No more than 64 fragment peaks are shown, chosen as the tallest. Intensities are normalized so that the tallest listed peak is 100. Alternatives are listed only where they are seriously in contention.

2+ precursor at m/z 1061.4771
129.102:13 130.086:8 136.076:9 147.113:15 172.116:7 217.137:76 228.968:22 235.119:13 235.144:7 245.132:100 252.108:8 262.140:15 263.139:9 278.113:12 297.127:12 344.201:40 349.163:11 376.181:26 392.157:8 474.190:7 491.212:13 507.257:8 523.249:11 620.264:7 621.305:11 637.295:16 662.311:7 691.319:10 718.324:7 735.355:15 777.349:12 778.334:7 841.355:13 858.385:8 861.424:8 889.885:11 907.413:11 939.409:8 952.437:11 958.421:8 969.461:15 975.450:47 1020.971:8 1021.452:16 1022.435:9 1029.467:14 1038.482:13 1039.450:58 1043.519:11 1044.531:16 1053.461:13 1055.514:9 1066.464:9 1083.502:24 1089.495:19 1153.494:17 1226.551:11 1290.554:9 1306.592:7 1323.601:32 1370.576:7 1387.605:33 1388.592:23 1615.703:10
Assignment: MIVYNNPHNPTGM(ox)NFNDK (prob. 99%)
Calculated monoisotopic mass: 2120.9408 Da
Mass error: -0.5 ppm
Bonds covered: 14 of 17
Precursor neutral mass: 2120.940 Da
Peak labels: b2 = 245.13, a2 = 217.14, y9 = 1039.45, y9-64 = 975.45, b3 = 344.20, y12 = 1387.61, y12-64 = 1323.60, y3 = 376.18, b9 = 1083.50, y10-64 = 1089.50, y10 = 1153.49, y5 = 637.30, y9-18 = 1021.45, b6 = 735.36, y2 = 262.14, y1 = 147.11, b8 = 969.46, internal PH = 235.12, y1-18 = 129.10, y7 = 841.36, y7-64 = 777.35, internal YN = 278.11, y16-64^2 = 907.41, internal NPH = 349.16, y4 = 523.25, y15^2 = 889.89, b8-17 = 952.44, b5 = 621.31, y11-64 = 1226.55, y14 = 1615.70, y11 = 1290.55, b9-17 = 1066.46, y9-17 = 1022.44, internal VY = 263.14, a9 = 1055.51, immonium Y = 136.08, y1-17 = 130.09, b4 = 507.26, y16^2 = 939.41, internal HN = 252.11, internal YNN = 392.16, internal VY-28 = 235.14, y5-17 = 620.26, y12-17 = 1370.58, b6-17 = 718.32

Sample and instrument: Experimental condition: organism: Metallosphaera javensis and Candidatus Micrarchaeota ARM-1; material: whole cells; treatment: co-culture with symbiont ARM-1. Protease for the digest: trypsin. Mass spectrometer: Orbitrap Exploris 480. Fragmentation method: HCD.